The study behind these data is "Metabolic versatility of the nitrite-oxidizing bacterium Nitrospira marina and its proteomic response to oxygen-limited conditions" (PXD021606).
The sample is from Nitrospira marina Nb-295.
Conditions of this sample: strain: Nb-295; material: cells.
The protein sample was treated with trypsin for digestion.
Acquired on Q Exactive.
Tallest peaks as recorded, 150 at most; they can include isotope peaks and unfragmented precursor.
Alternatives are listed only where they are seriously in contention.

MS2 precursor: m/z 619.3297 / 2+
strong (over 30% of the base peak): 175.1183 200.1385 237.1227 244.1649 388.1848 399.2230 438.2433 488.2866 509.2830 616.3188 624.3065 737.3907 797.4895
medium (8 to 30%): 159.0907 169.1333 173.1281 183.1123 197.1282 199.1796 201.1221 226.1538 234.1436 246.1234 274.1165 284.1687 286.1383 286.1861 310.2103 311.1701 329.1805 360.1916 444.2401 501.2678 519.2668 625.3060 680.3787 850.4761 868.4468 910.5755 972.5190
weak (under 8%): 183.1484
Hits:
#1 (-17.03)-QYIIIDAPGHK (prob. 0.99)
PTMs: cyclisation to pyroglutamate on the N-terminus | Calculated mass: 1236.6503 Da | Intensity explained: 34% | Cleavages seen: 6 of 10 | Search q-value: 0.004 | Neutral mass: 1236.645 Da | Order taken from the database: Q1-I3, P8-G9, H10-K11
Explained peaks: y(2) 284.1687, y(4) 438.2433, y(5) 509.2830, y(6) 624.3065, y(7) 737.3907, y(8) 850.4761, b(3) 388.1848, b(4) 501.2678, a(3) 360.1916, y(6) M+1 625.3060